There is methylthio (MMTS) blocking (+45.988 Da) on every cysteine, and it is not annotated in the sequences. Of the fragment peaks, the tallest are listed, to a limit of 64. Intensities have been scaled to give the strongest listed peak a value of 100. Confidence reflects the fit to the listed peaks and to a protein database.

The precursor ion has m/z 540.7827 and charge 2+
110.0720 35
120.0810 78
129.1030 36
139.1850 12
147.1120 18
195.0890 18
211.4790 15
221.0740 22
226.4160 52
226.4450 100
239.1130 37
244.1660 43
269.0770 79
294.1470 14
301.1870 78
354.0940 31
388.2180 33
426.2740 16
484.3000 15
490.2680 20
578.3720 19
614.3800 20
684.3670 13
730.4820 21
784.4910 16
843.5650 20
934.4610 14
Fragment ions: 269.0770 is a2, 301.1870 is y3, 120.0810 is imm F, 129.1030 is y1-H2O, 388.2180 is y4, 354.0940 is b3, 614.3800 is y6, 147.1120 is y1, 784.4910 is y8, 934.4610 is b9
Sequence: CFGLLLSPGK
Confidence in the match: confident
PTMs: only the fixed ones
Formula: C49H81N11O12S2
Mass error: +0.1 ppm
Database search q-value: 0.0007
From protein: Rab GTPase-activating protein 1 (RABGAP1, Q9Y3P9)
Position in protein: 346-355
Organism: Homo sapiens
Precursor neutral mass: 1079.551 Da
Order not shown by the fragments: C1-F2, P8-G9

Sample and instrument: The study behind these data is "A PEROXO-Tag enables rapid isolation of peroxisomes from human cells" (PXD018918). The specimen is from Homo sapiens. The proteins were cleaved with trypsin. Measured on Q Exactive HF-X.